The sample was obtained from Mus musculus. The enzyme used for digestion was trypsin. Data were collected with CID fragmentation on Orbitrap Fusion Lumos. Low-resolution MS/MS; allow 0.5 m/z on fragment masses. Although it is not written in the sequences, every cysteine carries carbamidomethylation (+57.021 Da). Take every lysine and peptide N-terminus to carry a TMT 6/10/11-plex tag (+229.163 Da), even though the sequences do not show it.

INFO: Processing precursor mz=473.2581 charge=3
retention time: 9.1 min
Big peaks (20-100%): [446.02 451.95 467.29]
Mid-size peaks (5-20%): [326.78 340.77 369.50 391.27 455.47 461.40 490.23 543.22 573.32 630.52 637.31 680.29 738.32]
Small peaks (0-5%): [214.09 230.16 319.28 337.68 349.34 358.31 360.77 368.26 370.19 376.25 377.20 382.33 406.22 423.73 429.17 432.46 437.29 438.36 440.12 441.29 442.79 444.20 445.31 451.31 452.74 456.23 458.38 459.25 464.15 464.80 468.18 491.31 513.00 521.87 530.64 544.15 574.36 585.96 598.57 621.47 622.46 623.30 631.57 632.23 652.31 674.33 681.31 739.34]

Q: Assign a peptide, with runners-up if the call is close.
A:
- QNAHTM(ox)NK (confidence 0.99)

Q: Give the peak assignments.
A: 467.29 is precursor-H2O³⁺; 490.23 is y2; 369.50 is y4²⁺; 391.27 is b5²⁺; 680.29 is b4; 340.77 is b4²⁺; 543.22 is b3; 637.31 is y3; 738.32 is y4; 376.25 is y1; 438.36 is y5²⁺; 681.31 is b4 isotope; 491.31 is y2 isotope; 544.15 is b3 isotope; 377.20 is y1 isotope; 739.34 is y4 isotope

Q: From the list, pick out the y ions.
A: y1, y2, y3, y4 and y5.

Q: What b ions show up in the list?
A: b3, b4 and b5.

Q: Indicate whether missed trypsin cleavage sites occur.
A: No missed cleavages.